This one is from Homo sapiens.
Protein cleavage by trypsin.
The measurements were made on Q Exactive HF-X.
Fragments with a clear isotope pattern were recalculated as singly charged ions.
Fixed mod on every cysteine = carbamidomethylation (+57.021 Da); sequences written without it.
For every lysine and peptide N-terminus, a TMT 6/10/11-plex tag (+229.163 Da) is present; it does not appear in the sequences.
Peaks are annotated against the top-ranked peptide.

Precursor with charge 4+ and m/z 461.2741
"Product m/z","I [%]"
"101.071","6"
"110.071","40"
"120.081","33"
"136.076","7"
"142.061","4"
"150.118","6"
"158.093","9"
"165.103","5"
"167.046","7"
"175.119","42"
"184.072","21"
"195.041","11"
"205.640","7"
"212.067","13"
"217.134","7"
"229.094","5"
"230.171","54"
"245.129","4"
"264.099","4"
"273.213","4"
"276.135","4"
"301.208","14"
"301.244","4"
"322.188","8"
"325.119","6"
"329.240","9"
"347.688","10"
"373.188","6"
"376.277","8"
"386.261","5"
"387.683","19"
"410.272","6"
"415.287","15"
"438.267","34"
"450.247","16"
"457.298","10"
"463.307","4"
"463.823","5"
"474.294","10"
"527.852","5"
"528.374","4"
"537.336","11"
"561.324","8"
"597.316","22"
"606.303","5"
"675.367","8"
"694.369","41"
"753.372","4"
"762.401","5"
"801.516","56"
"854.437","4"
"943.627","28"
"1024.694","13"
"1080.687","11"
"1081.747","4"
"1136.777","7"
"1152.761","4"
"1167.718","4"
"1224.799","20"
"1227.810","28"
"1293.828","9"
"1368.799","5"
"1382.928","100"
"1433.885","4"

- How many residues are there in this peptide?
  Number of residues: 12.

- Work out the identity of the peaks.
  110.071 imm. H; 120.081 imm. F; 158.093 y1-NH3; 175.119 y1; 230.171 cleaved tag; 474.294 b2; 561.324 b3; 675.367 b4; 762.401 b5; 943.627 y6; 1080.687 y7; 1167.718 y8; 1368.799 y10

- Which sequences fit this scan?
  PFSNSHNALKLR
Assignment confidence: 98%

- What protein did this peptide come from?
  Creatine kinase B-type (CKB, P12277), residues 2 to 13.